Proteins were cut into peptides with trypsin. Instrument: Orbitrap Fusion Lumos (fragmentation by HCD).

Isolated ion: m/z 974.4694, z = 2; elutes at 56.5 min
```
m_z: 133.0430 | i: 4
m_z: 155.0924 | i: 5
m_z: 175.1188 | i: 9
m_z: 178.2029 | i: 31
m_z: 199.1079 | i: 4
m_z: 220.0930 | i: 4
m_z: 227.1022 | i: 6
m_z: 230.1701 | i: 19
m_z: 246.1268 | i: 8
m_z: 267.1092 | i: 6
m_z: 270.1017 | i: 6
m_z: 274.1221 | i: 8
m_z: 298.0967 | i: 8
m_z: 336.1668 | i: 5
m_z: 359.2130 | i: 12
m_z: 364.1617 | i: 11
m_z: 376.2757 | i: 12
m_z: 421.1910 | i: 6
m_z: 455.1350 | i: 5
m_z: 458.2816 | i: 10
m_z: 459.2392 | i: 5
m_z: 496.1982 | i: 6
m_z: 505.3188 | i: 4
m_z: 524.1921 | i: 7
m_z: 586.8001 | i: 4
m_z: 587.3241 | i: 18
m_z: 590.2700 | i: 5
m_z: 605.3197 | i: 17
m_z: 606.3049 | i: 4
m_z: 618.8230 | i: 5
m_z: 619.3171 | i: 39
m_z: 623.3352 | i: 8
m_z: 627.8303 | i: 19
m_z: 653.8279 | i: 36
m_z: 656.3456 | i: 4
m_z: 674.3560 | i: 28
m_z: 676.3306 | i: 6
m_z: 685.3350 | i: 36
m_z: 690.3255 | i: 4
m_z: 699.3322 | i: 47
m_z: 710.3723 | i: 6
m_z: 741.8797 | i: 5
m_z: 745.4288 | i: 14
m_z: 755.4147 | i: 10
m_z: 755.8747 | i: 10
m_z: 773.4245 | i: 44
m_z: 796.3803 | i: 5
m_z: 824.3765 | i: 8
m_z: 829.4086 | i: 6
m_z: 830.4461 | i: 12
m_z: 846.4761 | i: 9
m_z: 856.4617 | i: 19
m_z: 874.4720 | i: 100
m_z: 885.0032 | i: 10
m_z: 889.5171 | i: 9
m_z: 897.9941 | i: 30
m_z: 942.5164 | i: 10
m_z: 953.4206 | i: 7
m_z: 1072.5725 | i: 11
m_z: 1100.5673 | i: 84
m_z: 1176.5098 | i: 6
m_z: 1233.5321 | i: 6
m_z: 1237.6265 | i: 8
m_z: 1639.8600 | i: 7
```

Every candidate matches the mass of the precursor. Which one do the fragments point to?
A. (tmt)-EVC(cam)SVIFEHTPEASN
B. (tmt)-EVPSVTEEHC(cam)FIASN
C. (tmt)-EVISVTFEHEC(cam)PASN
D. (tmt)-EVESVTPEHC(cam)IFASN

It is D, (tmt)-EVESVTPEHC(cam)IFASN. The b and y ion matches total 4 for A, 8 for B, 4 for C and 13 for D.

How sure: near certain
Peak annotations: immonium C(cam) at 133.0430; internal TP at 199.1079; y2 at 220.0930; internal PE at 227.1022; cleaved tag at 230.1701; internal C(cam)I-CO at 246.1268; internal EH at 267.1092; internal HC(cam)-CO at 270.1017; internal C(cam)I at 274.1221; internal HC(cam) at 298.0967; b1 at 359.2130; internal PEH at 364.1617; internal C(cam)IF at 421.1910; b2 at 458.2816; internal PEHC(cam) at 524.1921; b3 at 587.3241; b9 2+ at 619.3171; b4-H2O at 656.3456; b4 at 674.3560; b10-H2O 2+ at 690.3255; b10 2+ at 699.3322; a5 at 745.4288; b5-H2O at 755.4147; b11 2+ at 755.8747; b5 at 773.4245; b12 2+ at 829.4086; a6 at 846.4761; b6-H2O at 856.4617; b6 at 874.4720; a8 at 1072.5725; b8 at 1100.5673; b9 at 1237.6265